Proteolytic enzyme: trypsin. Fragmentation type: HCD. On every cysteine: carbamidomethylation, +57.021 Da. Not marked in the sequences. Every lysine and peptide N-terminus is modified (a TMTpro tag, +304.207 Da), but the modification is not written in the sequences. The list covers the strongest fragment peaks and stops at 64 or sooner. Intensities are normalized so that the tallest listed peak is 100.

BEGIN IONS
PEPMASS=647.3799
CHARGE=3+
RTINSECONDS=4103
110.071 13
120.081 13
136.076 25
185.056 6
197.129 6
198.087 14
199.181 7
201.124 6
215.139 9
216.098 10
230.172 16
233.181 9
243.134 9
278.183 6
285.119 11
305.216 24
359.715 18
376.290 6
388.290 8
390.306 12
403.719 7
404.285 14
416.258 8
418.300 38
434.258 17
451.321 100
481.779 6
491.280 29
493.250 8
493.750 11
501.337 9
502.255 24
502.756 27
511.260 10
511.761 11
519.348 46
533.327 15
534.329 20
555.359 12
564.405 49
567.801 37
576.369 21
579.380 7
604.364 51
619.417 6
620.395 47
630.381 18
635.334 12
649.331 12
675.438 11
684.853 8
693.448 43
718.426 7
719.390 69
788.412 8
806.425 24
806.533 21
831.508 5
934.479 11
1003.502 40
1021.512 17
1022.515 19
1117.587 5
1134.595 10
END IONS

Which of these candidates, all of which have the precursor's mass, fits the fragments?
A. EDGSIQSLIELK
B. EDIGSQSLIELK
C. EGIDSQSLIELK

C

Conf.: 99%
Peak assignments: 198.09 internal-SQ-18; 201.12 internal-SL; 215.14 internal-IE-28; 216.10 internal-SQ; 243.13 internal-IE; 305.22 intact tag; 434.26 b1; 451.32 y1; 491.28 b2; 564.41 y2; 576.37 a3; 604.36 b3; 675.44 y3-18; 693.45 y3; 719.39 b4; 788.41 b5-18; 806.43 b5; 806.53 y4; 934.48 b6; 1003.50 b7-18; 1021.51 b7; 1022.52 b7 iso1; 1134.60 b8